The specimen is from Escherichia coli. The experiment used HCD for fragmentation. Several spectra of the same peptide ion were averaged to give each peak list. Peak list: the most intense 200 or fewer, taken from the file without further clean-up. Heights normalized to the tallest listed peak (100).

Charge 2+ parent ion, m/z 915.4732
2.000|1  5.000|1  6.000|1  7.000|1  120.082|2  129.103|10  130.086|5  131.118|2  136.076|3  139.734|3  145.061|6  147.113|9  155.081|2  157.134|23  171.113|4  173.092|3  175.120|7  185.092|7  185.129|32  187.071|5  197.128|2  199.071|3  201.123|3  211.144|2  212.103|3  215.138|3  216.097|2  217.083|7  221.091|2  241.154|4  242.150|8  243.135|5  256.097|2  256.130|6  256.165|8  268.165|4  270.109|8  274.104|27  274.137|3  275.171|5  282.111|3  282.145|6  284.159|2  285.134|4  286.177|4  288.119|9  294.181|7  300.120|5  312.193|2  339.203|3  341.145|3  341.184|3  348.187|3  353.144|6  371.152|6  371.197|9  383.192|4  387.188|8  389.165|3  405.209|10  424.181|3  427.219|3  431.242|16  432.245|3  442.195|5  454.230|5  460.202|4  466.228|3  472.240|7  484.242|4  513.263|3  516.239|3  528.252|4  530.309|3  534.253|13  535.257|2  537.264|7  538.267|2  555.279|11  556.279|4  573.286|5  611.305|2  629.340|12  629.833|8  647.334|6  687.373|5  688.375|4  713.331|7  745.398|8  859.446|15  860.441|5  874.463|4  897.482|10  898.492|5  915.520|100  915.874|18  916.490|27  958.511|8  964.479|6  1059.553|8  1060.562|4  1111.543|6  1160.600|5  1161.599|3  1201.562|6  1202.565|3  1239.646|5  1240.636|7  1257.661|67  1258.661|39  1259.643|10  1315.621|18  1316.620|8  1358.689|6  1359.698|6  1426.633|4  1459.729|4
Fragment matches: 147.113 = y1 +K; 294.181 = y2 +F; 431.242 = y3 +H; 530.309 = y4 +V; 745.398 = y7 +GGT; 859.446 = y8 +N; 958.511 = y9 +V; 1059.553 = y10 +T; 1160.600 = y11 +T; 1257.661 = y12 +P; 629.340 = y12²⁺; 1358.689 = y13 +T; 1459.729 = y14 +T; 185.129 = b2 +AL; 256.165 = b3 +A; 371.197 = b4 +D; 472.240 = b5 +T; 573.286 = b6 +T; 129.103 = y1-H2O; 130.086 = y1-NH3; 1239.646 = y12-H2O; 1240.636 = y12-NH3; 454.230 = b5-H2O; 555.279 = b6-H2O; 157.134 = a2; 187.071 = int. AD; 199.071 = int. DT-H2O; 201.123 = int. TV; 216.097 = int. GGT; 217.083 = int. DT; 270.109 = int. ADT-H2O; 285.134 = int. HF; 288.119 = int. ADT; 389.165 = int. ADTT; 513.263 = int. PTTVN; 120.082 = immonium F; 432.245 = y3+i; 556.279 = b6-H2O+i; 629.833 = y12²⁺+i; 860.441 = y8+i; 1060.562 = y10+i; 1161.599 = y11+i; 1258.661 = y12+i; 1259.643 = y12+2i; 1359.698 = y13+i
Top hit: ALADTTPTTVNGGTVHFK
Est. probability: 0.99
Runners-up: none in contention
Modified residues: none
Chemical formula: C80H128N22O27
Calculated mass: 1828.9319 Da
Explained intensity: 47%
Bonds covered: 14 of 17
Order taken from the database: A1-L2, G12-T14